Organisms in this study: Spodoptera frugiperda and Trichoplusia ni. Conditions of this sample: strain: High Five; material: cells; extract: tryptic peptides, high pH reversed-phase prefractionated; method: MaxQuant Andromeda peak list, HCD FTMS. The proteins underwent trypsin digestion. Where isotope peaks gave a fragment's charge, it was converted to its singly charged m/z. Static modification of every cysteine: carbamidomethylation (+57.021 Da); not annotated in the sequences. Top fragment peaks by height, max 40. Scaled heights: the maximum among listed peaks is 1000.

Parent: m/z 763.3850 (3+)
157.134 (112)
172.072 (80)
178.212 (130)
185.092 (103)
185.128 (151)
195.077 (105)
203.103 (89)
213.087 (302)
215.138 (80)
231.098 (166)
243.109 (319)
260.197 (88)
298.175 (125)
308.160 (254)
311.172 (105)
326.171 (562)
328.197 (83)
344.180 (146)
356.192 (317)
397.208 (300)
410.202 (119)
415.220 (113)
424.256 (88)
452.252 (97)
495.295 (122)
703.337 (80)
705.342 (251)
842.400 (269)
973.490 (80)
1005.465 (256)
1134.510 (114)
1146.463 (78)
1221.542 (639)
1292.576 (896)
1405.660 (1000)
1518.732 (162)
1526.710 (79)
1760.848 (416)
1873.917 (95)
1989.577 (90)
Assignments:
y2 +IK	260.197
y6	705.342
y7 +H	842.400
y8 +Y	1005.465
y9 +E	1134.510
y10 +S	1221.542
y11 +A	1292.576
y12 +L	1405.660
y12^2	703.337
y13 +I	1518.732
y16 +GNA	1760.848
y17 +L	1873.917
b2 +ET	231.098
b3 +I	344.180
b4 +A	415.220
b2-18	213.087
b3-18	326.171
b4-18	397.208
a2	203.103
internal IA-28	157.134
internal GN	172.072
internal IA	185.128
internal TI	215.138
internal GNA	243.109
internal ALGN	356.192
Leading candidate: ETIALGNAILASEYHSNDEIK (prob. 0.99)
Modified residues: none
Chemical formula: C99H158N26O36
Calculated mass: 2287.1332 Da
Precursor mass error: -0.0 ppm
Matched intensity: 81%
Protein match: Exosome complex component RRP40 (LOC113501751, A0A7E5WF35)
Protein positions: 201-221